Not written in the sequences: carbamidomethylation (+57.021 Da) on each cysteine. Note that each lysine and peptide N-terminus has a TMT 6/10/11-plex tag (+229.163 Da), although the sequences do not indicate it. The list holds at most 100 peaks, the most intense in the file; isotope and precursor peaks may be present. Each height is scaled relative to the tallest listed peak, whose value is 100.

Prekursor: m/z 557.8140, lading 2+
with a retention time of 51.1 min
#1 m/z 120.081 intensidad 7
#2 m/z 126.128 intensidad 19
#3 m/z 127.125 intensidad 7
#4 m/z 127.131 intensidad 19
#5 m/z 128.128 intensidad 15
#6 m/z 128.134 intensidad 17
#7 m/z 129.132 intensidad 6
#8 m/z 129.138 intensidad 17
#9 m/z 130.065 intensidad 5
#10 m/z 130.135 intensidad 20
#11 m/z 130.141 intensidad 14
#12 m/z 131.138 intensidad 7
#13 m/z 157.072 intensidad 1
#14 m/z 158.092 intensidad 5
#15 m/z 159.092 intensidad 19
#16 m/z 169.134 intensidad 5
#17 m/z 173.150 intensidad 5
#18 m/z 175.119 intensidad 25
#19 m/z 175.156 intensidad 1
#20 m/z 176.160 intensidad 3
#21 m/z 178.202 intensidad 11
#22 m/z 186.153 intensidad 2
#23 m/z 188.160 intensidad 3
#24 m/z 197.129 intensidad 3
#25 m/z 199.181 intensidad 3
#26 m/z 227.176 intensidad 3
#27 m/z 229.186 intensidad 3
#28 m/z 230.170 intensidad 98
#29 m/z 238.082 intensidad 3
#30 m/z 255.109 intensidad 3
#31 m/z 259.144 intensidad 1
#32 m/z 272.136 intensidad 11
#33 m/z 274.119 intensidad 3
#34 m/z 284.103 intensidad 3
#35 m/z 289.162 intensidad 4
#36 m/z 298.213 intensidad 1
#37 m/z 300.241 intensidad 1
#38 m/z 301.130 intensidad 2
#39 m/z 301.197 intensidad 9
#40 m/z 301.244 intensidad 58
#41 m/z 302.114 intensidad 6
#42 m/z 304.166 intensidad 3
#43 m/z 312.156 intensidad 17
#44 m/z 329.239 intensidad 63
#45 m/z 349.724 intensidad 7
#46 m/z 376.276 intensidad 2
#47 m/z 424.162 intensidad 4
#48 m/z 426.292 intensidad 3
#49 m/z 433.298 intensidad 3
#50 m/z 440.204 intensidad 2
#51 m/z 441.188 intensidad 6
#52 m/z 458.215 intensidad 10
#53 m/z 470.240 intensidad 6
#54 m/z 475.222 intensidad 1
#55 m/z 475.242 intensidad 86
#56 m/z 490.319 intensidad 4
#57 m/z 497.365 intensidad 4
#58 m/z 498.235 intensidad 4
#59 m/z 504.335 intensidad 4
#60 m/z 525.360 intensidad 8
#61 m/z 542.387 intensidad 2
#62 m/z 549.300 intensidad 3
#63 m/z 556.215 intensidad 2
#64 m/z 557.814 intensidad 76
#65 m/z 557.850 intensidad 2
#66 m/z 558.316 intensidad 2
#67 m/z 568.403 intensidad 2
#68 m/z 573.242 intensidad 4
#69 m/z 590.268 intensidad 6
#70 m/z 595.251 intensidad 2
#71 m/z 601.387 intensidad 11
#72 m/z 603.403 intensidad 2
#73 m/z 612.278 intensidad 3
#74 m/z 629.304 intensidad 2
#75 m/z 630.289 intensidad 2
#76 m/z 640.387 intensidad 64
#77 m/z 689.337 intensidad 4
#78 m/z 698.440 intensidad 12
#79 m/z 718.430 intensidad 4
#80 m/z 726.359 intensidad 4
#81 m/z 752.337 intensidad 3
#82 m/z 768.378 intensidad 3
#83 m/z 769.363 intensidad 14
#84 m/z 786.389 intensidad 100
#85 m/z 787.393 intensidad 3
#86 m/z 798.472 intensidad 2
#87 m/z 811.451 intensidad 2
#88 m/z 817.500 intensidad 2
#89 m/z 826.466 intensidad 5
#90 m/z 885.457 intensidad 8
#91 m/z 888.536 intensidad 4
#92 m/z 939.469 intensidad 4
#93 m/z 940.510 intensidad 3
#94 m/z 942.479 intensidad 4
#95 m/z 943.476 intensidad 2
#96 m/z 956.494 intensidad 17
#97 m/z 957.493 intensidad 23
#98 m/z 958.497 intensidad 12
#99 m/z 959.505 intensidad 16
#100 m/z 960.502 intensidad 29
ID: VPVDWNR
Probability: 0.99
Elemental formula: C48[13C]4H80N13[15N]O13 | Calculated mass: 1113.6134 Da | Matched intensity: 75% | Bonds covered: 6 of 6 | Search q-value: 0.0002 | Protein match: Plastin-2 (Lcp1, Q61233) | Residues: 435-441 | Measured neutral mass: 1113.613 Da | Order not shown by the fragments: none
Explained peaks:
- 126.128: tag reporter
- 127.125: tag reporter
- 127.131: tag reporter
- 128.128: tag reporter
- 128.134: tag reporter
- 129.132: tag reporter
- 129.138: tag reporter
- 130.135: tag reporter
- 130.141: tag reporter
- 131.138: tag reporter
- 158.092: y1-NH3+
- 159.092: immonium W
- 169.134: int PV-CO
- 175.119: y1+
- 197.129: int PV
- 230.170: whole tag
- 272.136: y2-NH3+
- 274.119: int DW-CO
- 289.162: y2+
- 301.130: int WN
- 301.244: a1+
- 302.114: int DW
- 312.156: int PVD
- 329.239: b1+
- 426.292: b2+
- 458.215: y3-NH3+
- 475.242: y3+
- 497.365: a3+
- 498.235: int PVDW
- 525.360: b3+
- 549.300: p-NH3++
- 557.814: p++
- 558.316: p++ iso1
- 573.242: y4-NH3+
- 590.268: y4+
- 612.278: int PVDWN
- 640.387: b4+
- 689.337: y5+
- 768.378: y6-H2O+
- 769.363: y6-NH3+
- 786.389: y6+
- 787.393: y6+ iso1
- 798.472: a5+
- 826.466: b5+
- 940.510: b6+

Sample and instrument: The sample material stems from Mus musculus. Recorded for this sample: run type: fraction series; material: liver; genotype: Hlcs floxed; time: 24 h fasted; tmt mix: eGFP-injected control and iCre-injected Hlcs liver knockout; fraction: 4. For digestion, trypsin was used. The instrument in this experiment was Orbitrap Fusion Lumos; ions were fragmented by HCD.